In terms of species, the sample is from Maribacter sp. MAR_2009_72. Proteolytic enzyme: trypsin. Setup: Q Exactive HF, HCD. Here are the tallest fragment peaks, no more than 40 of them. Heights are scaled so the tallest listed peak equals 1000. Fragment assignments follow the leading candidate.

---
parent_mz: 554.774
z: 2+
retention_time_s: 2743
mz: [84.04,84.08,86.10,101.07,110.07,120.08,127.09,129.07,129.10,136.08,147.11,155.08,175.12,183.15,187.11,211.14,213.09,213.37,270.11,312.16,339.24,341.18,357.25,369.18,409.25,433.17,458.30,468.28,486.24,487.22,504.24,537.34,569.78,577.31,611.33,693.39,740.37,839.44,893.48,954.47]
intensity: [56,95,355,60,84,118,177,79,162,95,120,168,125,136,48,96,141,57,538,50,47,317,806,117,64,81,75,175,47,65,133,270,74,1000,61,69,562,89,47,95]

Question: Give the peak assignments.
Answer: imm F 120.08, a2+ 127.09, imm Y 136.08, b2+ 155.08, y1+ 175.12, int(PD) 213.09, b3+ 270.11, int(PDV) 312.16, a4+ 341.18, b4+ 369.18, y5+ 577.31, y6+ 740.37, y7+ 839.44, y8+ 954.47

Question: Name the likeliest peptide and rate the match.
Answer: GPDVYPFTGR, very high, 99%

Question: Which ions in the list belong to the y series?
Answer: y1, y5, y6, y7 and y8.

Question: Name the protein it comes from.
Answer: Glyceraldehyde-3-phosphate dehydrogenase (NADP+) (SAMN05192540_2746, A0A1H4R2S0, Maribacter dokdonensis), residues 466 to 475 (other genes whose proteins hold it: 3).